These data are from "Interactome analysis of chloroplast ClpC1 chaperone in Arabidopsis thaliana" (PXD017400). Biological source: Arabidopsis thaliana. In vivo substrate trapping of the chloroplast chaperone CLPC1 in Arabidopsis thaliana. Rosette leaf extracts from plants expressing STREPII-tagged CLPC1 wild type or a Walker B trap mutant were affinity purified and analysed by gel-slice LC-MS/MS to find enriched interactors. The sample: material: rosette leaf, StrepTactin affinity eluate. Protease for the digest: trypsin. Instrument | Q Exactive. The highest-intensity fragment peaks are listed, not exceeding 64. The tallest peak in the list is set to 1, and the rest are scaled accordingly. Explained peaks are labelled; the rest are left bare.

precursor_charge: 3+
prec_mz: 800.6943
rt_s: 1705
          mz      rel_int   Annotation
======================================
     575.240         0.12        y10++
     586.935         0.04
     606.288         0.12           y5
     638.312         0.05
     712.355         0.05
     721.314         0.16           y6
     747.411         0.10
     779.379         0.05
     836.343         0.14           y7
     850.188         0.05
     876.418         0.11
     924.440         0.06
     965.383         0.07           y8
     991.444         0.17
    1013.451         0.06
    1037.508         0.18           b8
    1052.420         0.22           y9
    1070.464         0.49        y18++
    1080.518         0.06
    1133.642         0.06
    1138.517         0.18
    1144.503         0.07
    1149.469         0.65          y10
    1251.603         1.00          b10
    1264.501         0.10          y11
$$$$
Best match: IFDYVRQDVDPSEDDSTDQR
Chance of being right: 99%
Calculated monoisotopic mass: 2399.0513 Da | Precursor mass error: +4.1 ppm | Precursor neutral mass: 2399.061 Da